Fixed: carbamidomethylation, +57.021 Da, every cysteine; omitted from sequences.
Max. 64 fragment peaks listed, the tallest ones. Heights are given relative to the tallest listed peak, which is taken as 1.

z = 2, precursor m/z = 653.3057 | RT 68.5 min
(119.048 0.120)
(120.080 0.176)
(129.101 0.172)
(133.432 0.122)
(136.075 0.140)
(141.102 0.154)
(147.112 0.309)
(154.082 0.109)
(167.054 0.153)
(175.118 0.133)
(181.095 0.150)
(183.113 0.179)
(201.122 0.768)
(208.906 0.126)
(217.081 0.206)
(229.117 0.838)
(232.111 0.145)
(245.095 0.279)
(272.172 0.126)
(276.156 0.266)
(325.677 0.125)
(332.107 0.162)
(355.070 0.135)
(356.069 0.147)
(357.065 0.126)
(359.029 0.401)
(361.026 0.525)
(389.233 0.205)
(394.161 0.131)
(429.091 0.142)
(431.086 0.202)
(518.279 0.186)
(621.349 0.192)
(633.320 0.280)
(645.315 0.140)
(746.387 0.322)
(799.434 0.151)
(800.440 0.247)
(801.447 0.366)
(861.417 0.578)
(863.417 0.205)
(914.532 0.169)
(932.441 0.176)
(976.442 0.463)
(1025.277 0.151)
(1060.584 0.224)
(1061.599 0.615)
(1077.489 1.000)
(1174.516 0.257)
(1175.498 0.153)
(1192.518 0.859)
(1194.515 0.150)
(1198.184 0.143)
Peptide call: LDTDDLDEIEK
Match probability: 0.99
Molecular formula: C54H88N12O25; Precursor mass error: -1.2 ppm; Cleavages seen: 9 of 10; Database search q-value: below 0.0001; Precursor neutral mass: 1304.597 Da
Ions assigned:
(119.048 0.120) n/a
(120.080 0.176) n/a
(129.101 0.172) y1-H2O
(133.432 0.122) n/a
(136.075 0.140) n/a
(141.102 0.154) n/a
(147.112 0.309) y1
(154.082 0.109) n/a
(167.054 0.153) n/a
(175.118 0.133) n/a
(181.095 0.150) n/a
(183.113 0.179) n/a
(201.122 0.768) a2
(208.906 0.126) n/a
(217.081 0.206) internal DT
(229.117 0.838) b2
(232.111 0.145) n/a
(245.095 0.279) n/a
(272.172 0.126) n/a
(276.156 0.266) y2
(325.677 0.125) n/a
(332.107 0.162) internal DTD
(355.070 0.135) n/a
(356.069 0.147) n/a
(357.065 0.126) n/a
(359.029 0.401) n/a
(361.026 0.525) n/a
(389.233 0.205) y3
(394.161 0.131) n/a
(429.091 0.142) n/a
(431.086 0.202) n/a
(518.279 0.186) y4
(621.349 0.192) n/a
(633.320 0.280) n/a
(645.315 0.140) n/a
(746.387 0.322) y6
(799.434 0.151) n/a
(800.440 0.247) n/a
(801.447 0.366) n/a
(861.417 0.578) y7
(863.417 0.205) n/a
(914.532 0.169) n/a
(932.441 0.176) n/a
(976.442 0.463) y8
(1025.277 0.151) n/a
(1060.584 0.224) n/a
(1061.599 0.615) n/a
(1077.489 1.000) y9
(1174.516 0.257) y10-H2O
(1175.498 0.153) y10-NH3
(1192.518 0.859) y10
(1194.515 0.150) n/a
(1198.184 0.143) n/a

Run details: Biological source: Homo sapiens. Recorded for this sample: strain: HEK293T; material: cells; genotype: overexpression of FLAG-tagged LARS; extract: anti-FLAG affinity purification, in-gel digest of LARS band. Proteins were digested with trypsin. The measurements were made on Orbitrap Eclipse.